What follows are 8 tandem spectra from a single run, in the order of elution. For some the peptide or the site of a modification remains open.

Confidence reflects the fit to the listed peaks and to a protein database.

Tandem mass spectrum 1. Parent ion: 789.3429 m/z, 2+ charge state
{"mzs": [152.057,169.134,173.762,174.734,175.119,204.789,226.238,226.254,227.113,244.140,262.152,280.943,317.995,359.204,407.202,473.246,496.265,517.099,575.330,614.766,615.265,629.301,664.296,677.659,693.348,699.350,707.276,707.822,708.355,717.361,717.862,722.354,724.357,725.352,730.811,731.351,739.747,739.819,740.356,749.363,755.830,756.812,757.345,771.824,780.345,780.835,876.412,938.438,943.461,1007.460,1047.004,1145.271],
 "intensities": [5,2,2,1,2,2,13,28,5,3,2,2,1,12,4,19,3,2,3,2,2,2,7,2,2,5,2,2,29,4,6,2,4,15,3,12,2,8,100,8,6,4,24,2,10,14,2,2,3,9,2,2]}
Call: SRYPVM[Oxidation]TSS[Phospho]PNSR
Estimated confidence: high, 98%
Mods: oxidation on M6 and phosphorylation on S9
Chemical formula: C61H101N20O25PS
Matched intensity: 45%
Observed mass: 1576.671 Da
Interpreted peaks: y1 = 175.119 | y2 = 262.152 | y4 = 473.246 | b2 = 244.140 | b3 = 407.202 | b8 = 938.438 | y6-H3PO4 = 629.301 | b2-NH3 = 227.113 | b9-H3PO4 = 1007.460 | precursor-H3PO4 2+ = 740.356 | precursor-CH4SO 2+ = 757.345 | precursor-NH3 2+ = 780.835

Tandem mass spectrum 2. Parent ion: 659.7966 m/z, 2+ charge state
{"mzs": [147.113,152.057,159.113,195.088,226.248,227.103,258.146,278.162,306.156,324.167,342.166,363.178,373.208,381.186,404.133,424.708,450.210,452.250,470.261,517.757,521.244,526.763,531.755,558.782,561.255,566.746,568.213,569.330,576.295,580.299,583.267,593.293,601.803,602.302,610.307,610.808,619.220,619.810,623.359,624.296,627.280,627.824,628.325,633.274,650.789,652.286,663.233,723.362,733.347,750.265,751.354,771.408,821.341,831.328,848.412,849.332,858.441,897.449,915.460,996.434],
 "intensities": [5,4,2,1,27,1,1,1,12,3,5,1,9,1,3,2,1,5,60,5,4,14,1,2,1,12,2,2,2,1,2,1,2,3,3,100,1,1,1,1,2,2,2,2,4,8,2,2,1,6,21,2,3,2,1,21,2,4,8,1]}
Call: S[Phospho]VHGSAMVPPEK
Estimated confidence: fairly high, 90%
Competing matches: SVHGS[Phospho]AMVPPEK (very low, 5%)
Too few site-determining ions to place the modification firmly.
Mods: phosphorylation on S1
Chemical formula: C53H88N15O20PS
Matched intensity: 78%
Protein match: Monosaccharide-sensing protein 1 (MSSP1, Q96290)
Observed mass: 1317.579 Da
Interpreted peaks, taking the likeliest candidate: y1 = 147.113 | y3 = 373.208 | y4 = 470.261 | y5 = 569.330 | y7 = 771.408 | y8 = 858.441 | y9 = 915.460 | y10 2+ = 526.763 | y11 2+ = 576.295 | b3 = 404.133 | b6 = 619.220 | b7 = 750.265 | b8 = 849.332 | y2-H2O = 258.146 | y4-H2O = 452.250 | y9-H2O = 897.449 | y10-H2O 2+ = 517.757 | b3-H3PO4 = 306.156 | b4-H3PO4 = 363.178 | b5-H3PO4 = 450.210 | b6-H3PO4 = 521.244 | b7-H3PO4 = 652.286 | b8-H3PO4 = 751.354 | b8-H2O = 831.328 | b9-H3PO4 = 848.412 | b9-H3PO4 2+ = 424.708 | a8 = 821.341 | precursor-H3PO4 2+ = 610.808 | precursor-H2O 2+ = 650.789 | int(HG) = 195.088 | int(PE) = 227.103 | int(VHGS) = 381.186

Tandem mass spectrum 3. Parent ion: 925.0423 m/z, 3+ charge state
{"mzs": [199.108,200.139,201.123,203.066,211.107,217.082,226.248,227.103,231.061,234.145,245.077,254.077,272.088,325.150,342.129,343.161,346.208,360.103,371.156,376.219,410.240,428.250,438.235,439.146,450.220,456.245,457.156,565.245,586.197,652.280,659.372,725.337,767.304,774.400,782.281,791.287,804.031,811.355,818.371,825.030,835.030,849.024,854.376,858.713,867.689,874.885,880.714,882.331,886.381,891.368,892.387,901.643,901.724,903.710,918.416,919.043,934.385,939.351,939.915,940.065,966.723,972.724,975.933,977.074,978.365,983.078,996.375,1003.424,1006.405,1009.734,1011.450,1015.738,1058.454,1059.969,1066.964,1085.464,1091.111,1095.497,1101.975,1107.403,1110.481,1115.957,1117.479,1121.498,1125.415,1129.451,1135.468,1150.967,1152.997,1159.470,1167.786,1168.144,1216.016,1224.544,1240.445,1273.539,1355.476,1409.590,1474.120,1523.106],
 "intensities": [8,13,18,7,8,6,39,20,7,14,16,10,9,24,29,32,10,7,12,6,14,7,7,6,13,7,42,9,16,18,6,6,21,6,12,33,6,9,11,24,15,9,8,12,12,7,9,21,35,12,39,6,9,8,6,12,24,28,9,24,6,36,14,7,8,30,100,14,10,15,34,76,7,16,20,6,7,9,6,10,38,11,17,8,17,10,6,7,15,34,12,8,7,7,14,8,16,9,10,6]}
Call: DSS[Phospho]VADIEEGREDHEDM[Oxidation]GVTETQK
Estimated confidence: medium, 80%
Competing matches: DS[Phospho]SVADIEEGREDHEDM[Oxidation]GVTETQK (very low, 10%)
Too few site-determining ions to place the modification firmly.
Observed mass: 2772.105 Da
Interpreted peaks, taking the likeliest candidate: y3 = 376.219 | y17 2+ = 1003.424 | y18 2+ = 1059.969 | y19 2+ = 1117.479 | y20 2+ = 1152.997 | b2 = 203.066 | y11-NH3 = 1273.539 | b3-H3PO4 = 272.088 | b4-H3PO4 = 371.156 | precursor-H3PO4 3+ = 892.387 | precursor-CH4SO 3+ = 903.710 | precursor-H2O 3+ = 919.043

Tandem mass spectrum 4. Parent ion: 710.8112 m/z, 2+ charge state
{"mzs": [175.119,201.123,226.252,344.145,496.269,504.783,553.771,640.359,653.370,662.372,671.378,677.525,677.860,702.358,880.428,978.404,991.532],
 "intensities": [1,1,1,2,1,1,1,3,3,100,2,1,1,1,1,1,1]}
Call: DLDVNES[Phospho]GPPAAR
Estimated confidence: fairly high, 90%
Mods: phosphorylation on S7
Chemical formula: C55H90N17O25P
Matched intensity: 5%
Protein match: Probable aquaporin PIP2-4 (PIP2-4, Q9FF53)
Observed mass: 1419.608 Da
Interpreted peaks: y1 = 175.119 | y9 = 978.404 | b3 = 344.145 | y9-H3PO4 = 880.428 | a2 = 201.123

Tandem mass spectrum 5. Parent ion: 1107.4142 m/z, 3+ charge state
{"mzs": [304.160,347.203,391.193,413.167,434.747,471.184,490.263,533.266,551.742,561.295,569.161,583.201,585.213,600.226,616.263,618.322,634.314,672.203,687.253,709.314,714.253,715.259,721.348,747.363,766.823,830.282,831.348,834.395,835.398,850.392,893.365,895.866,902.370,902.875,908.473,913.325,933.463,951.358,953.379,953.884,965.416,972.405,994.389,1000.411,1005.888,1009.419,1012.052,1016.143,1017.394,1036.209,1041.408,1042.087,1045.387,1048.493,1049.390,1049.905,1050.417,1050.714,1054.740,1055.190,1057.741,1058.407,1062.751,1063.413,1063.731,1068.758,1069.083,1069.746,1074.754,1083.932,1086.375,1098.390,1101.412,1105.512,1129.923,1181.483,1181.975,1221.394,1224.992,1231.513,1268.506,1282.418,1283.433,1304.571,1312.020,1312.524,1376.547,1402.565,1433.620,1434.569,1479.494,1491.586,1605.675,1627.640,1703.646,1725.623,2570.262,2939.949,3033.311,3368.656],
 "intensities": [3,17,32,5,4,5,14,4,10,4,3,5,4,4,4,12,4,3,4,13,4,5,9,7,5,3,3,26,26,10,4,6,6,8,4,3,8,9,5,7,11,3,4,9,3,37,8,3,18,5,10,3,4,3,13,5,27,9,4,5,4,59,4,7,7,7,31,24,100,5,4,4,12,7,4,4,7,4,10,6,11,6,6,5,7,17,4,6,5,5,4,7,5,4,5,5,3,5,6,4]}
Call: TAS[Phospho]NDESSSFDGHDEEDSVEHDESTADTAR
Estimated confidence: low, 60%
Competing matches: T[Phospho]ASNDESSSFDGHDEEDSVEHDESTADTAR (low, 40%)
Too few site-determining ions to place the modification firmly.
Observed mass: 3319.221 Da
Interpreted peaks, taking the likeliest candidate: y3 = 347.203 | y5 = 533.266 | y6 = 634.314 | y7 = 721.348 | y8 = 850.392 | y9 = 965.416 | y10 2+ = 551.742 | y11 = 1231.513 | y11 2+ = 616.263 | y13 2+ = 709.314 | y14 2+ = 766.823 | y15 2+ = 831.348 | y16 2+ = 895.866 | y17 2+ = 953.379 | y19 2+ = 1050.417 | y21 2+ = 1181.483 | y22 2+ = 1224.992 | y23 2+ = 1268.506 | y24 2+ = 1312.020 | y25 2+ = 1376.547 | y27 3+ = 994.389 | b5 = 569.161 | b11 = 1221.394 | b15 2+ = 830.282 | y19-H2O 2+ = 1041.408 | b5-H3PO4 = 471.184 | b6-H3PO4 = 600.226 | b7-H3PO4 = 687.253 | precursor-H3PO4 3+ = 1074.754 | precursor-H2O 3+ = 1101.412 | y17 2+ iso1 = 953.884 | y21 2+ iso1 = 1181.975 | y24 2+ iso1 = 1312.524

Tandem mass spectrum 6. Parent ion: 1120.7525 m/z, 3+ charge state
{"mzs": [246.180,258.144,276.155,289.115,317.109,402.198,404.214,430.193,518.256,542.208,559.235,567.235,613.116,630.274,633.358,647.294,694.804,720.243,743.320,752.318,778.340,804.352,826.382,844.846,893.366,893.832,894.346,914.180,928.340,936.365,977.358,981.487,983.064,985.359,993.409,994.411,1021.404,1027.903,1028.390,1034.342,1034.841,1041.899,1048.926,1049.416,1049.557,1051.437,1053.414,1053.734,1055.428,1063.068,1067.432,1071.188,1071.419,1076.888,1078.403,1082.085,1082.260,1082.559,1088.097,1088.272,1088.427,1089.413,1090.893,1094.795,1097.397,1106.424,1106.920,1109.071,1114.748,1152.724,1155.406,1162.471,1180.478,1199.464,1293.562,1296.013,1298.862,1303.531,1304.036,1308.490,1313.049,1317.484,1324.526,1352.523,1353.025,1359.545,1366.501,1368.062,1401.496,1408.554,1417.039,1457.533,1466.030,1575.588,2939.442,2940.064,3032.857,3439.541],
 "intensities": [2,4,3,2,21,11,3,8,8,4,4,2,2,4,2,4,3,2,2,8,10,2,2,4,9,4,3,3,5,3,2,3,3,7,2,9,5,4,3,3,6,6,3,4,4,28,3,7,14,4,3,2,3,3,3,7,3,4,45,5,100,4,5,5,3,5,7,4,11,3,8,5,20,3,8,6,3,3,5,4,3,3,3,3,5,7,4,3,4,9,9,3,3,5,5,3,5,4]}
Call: SDNIEASNYKHEDS[Phospho]DS[Phospho]DIEGTDMENQEK
Estimated confidence: fairly high, 90%
Competing matches: SDNIEAS[Phospho]NYKHEDSDS[Phospho]DIEGTDMENQEK (very low, 5%)
Too few site-determining ions to place the modification firmly.
Mods: phosphorylation on S14 and phosphorylation on S16
Chemical formula: C127H196N36O65P2S
Matched intensity: 65%
Protein match: Dehydrodolichyl diphosphate synthase 6 (At2g17570, Q8S2T1)
Observed mass: 3359.236 Da
Interpreted peaks, taking the likeliest candidate: y2 = 276.155 | y3 = 404.214 | y4 = 518.256 | y5 = 647.294 | y6 = 778.340 | y7 = 893.366 | y9 = 1051.437 | y10 = 1180.478 | y11 = 1293.562 | y13 = 1575.588 | y23 2+ = 1401.496 | y24 2+ = 1466.030 | b3 = 317.109 | b4 = 430.193 | b5 = 559.235 | b6 = 630.274 | b9 = 994.411 | b12 2+ = 694.804 | b13 2+ = 752.318 | b17 2+ = 1034.342 | b18 2+ = 1090.893 | b19 2+ = 1155.406 | y2-H2O = 258.144 | y10-H2O = 1162.471 | y23-H3PO4 2+ = 1352.523 | y24-H3PO4 2+ = 1417.039 | b5-NH3 = 542.208 | b13-H2O 2+ = 743.320 | b17-H3PO4 2+ = 985.359 | b18-H3PO4 2+ = 1041.899 | b19-H3PO4 2+ = 1106.424 | b23-H3PO4 2+ = 1308.490 | a3 = 289.115 | a4 = 402.198 | precursor-H3PO4 3+ = 1088.097 | precursor-H2O 3+ = 1114.748 | b17 2+ iso1 = 1034.841 | precursor-H3PO4 3+ iso1 = 1088.427 | b19-H3PO4 2+ iso1 = 1106.920 | y23-H3PO4 2+ iso1 = 1353.025

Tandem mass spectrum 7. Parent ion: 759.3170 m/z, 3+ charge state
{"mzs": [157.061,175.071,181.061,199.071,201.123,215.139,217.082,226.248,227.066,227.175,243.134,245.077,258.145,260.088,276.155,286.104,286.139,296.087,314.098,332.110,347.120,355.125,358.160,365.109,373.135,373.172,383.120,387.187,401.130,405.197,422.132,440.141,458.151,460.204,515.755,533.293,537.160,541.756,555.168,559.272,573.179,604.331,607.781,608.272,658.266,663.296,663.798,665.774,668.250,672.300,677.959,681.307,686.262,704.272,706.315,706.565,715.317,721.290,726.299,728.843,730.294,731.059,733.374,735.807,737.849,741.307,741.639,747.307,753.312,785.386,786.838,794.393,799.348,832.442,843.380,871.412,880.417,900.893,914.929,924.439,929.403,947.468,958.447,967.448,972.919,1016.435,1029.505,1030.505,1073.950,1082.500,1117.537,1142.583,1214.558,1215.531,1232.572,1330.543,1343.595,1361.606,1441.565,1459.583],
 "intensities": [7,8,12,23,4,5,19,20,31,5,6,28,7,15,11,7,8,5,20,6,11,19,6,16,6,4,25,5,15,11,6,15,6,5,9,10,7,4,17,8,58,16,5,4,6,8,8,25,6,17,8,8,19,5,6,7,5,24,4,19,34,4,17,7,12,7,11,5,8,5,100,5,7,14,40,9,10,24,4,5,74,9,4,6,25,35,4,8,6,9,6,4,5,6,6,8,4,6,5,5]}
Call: EDSSGDILEDST[Phospho]DVEAKEEK
Estimated confidence: fairly high, 90%
Competing matches: EDSSGDILEDS[Phospho]TDVEAKEEK (very low, 10%)
Too few site-determining ions to place the modification firmly.
Mods: phosphorylation on T12
Chemical formula: C88H143N22O46P
Matched intensity: 70%
Observed mass: 2274.929 Da
Interpreted peaks, taking the likeliest candidate: y2 = 276.155 | y3 = 405.197 | y4 = 533.293 | y5 = 604.331 | y6 = 733.374 | y7 = 832.442 | y8 = 947.468 | y11 = 1330.543 | y11 2+ = 665.774 | y12 = 1459.583 | y12 2+ = 730.294 | y13 2+ = 786.838 | y14 2+ = 843.380 | y15 2+ = 900.893 | y16 2+ = 929.403 | y17 2+ = 972.919 | y18 2+ = 1016.435 | y18 3+ = 677.959 | y19 2+ = 1073.950 | b2 = 245.077 | b3 = 332.110 | b7 = 704.272 | y2-H2O = 258.145 | y3-H2O = 387.187 | y9-H3PO4 = 1030.505 | y9-H3PO4 2+ = 515.755 | y10-H3PO4 = 1117.537 | y10-H3PO4 2+ = 559.272 | y11-H3PO4 = 1232.572 | y12-H3PO4 = 1361.606 | y12-H2O = 1441.565 | y12-H3PO4 2+ = 681.307 | y12-H2O 2+ = 721.290 | y13-H3PO4 2+ = 737.849 | y14-H3PO4 2+ = 794.393 | y16-H3PO4 2+ = 880.417 | y18-H3PO4 2+ = 967.448 | b2-H2O = 227.066 | b3-H2O = 314.098 | b4-H2O = 401.130 | b5-H2O = 458.151 | b6-H2O = 573.179 | b7-H2O = 686.262 | b8-H2O = 799.348 | a2 = 217.082 | precursor-H2O 3+ = 753.312 | int(SS-H2O) = 157.061 | int(SS) = 175.071 | int(LE-CO) = 215.139 | int(IL) = 227.175 | int(LE) = 243.134 | int(SGD) = 260.088 | int(GDI) = 286.139 | int(DSSG) = 347.120 | int(LED) = 358.160 | int(SGDI) = 373.172

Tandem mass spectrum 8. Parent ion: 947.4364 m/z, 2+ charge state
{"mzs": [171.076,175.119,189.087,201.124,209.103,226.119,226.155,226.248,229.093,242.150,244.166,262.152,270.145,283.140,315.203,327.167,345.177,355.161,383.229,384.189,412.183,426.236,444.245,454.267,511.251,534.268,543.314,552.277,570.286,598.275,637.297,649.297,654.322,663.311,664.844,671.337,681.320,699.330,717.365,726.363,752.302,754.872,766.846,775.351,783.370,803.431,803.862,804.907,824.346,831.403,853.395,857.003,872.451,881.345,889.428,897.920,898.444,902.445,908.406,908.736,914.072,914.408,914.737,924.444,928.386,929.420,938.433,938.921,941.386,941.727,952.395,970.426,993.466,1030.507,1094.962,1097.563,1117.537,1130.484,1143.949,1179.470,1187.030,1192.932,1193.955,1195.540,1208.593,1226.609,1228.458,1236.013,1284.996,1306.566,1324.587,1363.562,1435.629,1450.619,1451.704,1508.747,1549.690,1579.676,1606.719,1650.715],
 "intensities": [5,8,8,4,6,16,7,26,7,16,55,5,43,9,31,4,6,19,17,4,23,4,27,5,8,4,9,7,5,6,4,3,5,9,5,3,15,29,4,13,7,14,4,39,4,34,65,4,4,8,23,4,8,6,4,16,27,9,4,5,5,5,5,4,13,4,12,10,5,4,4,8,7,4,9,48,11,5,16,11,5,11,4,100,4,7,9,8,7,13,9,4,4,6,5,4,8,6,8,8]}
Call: STVGPQEPQS[Phospho]PYVEAPK
Estimated confidence: high, 99%
Mods: phosphorylation on S10
Chemical formula: C80H125N20O31P
Matched intensity: 69%
Protein match: DNAJ heat shock N-terminal domain-containing protein (At1g21080, Q9LPU3)
Observed mass: 1892.858 Da
Interpreted peaks: y2 = 244.166 | y3 = 315.203 | y4 = 444.245 | y5 = 543.314 | y7 = 803.431 | y8 = 970.426 | y10 = 1195.540 | y10 2+ = 598.275 | y11 = 1324.587 | y13 = 1549.690 | y13 2+ = 775.351 | y14 = 1606.719 | y14 2+ = 803.862 | y15 2+ = 853.395 | b2 = 189.087 | b4 = 345.177 | b6 = 570.286 | b7 = 699.330 | b9 = 924.444 | b13 = 1450.619 | b14 = 1579.676 | b15 = 1650.715 | y2-H2O = 226.155 | y4-H2O = 426.236 | y8-H3PO4 = 872.451 | y10-H3PO4 = 1097.563 | y11-H3PO4 = 1226.609 | y11-H2O = 1306.566 | y13-H3PO4 2+ = 726.363 | y14-H3PO4 = 1508.747 | y14-H3PO4 2+ = 754.872 | b2-H2O = 171.076 | b3-H2O = 270.145 | b4-H2O = 327.167 | b6-H2O = 552.277 | b7-H2O = 681.320 | b10-H3PO4 = 993.466 | a7 = 671.337 | precursor-H3PO4 2+ = 898.444 | precursor-H2O 2+ = 938.433 | precursor-NH3 2+ = 938.921 | int(TV) = 201.124 | int(PQ) = 226.119 | int(GPQ) = 283.140 | int(PQE) = 355.161 | int(GPQE) = 412.183 | int(PQS[Phospho]PYV) = 752.302

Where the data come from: The sample analysed here came from Arabidopsis thaliana. Sample details: strain: Col-0; genotype: wild type; material: root; treatment: abscisic acid (ABA); dose: 50 µM; time: 0 min; extract: phosphopeptide enrichment (HAMMOC). Enzymatic digestion was performed using trypsin. Which instrument and fragmentation? Q Exactive and HCD.